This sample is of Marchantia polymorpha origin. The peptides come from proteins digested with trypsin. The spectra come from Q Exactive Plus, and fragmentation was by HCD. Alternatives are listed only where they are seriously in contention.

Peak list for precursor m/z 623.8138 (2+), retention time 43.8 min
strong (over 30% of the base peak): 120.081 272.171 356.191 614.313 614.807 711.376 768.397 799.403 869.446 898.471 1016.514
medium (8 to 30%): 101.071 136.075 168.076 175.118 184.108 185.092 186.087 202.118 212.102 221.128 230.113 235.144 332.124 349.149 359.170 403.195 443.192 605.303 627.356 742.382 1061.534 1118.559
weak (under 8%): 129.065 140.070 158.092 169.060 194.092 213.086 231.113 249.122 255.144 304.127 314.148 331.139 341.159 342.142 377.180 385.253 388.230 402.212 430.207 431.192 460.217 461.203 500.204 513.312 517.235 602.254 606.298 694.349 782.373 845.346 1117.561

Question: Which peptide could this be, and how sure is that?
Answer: QGYVGDNQIPR
Estimated confidence: firm
Close rivals: none in contention

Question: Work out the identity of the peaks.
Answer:
101.071 a1
136.075 Y immonium
158.092 a2
168.076 b2-H2O
169.060 b2-NH3
175.118 y1
186.087 b2
255.144 y2-NH3
272.171 y2
331.139 b3-H2O
332.124 b3-NH3
349.149 b3
356.191 internal NQI
377.180 internal GYVG
385.253 y3
430.207 b4-H2O
431.192 b4-NH3
513.312 y4
602.254 b6-H2O
614.807 precursor-H2O++
627.356 y5
742.382 y6
782.373 y7-NH3
799.403 y7
845.346 b8-NH3
898.471 y8
1061.534 y9
1118.559 y10